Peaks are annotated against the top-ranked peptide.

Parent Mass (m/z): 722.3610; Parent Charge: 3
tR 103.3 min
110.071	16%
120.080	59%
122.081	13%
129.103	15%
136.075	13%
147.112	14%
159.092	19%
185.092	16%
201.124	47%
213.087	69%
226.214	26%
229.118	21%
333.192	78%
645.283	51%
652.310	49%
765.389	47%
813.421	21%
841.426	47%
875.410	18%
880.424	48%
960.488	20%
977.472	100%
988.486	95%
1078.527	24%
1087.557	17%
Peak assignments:
110.071	Imm-H
120.080	Imm-F
129.103	y1-H2O
147.112	y1
159.092	Imm-W
185.092	PD-CO internal
201.124	a2
213.087	PD internal
229.118	b2
333.192	y2
652.310	y5
765.389	y6
813.421	a8
841.426	b8
880.424	y7
960.488	a9
977.472	y8
988.486	b9
1078.527	y9
1087.557	b10
ID: IDLSAHGFFVTPDIGFDWK, confident, 99%
Formula: C104H145N23O28; Calculated monoisotopic mass: 2164.0629 Da; Mass error: -0.8 ppm; Explained intensity: 87%; Backbone bonds with an ion: 10 of 18; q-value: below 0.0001; Protein match: FAD-binding PCMH-type domain-containing protein (LOC101252744, A0A3Q7IYN3); Location: 1092-1110; Organism: Solanum lycopersicum; Neutral mass: 2164.061 Da

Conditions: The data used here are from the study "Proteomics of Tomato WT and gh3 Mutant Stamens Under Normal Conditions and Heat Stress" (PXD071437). The sample is from Solanum lycopersicum. Recorded for this sample: strain: Micro-Tom; material: stamens from 10 mm floral buds. The digest was prepared with trypsin. Spectrometer: Q Exactive.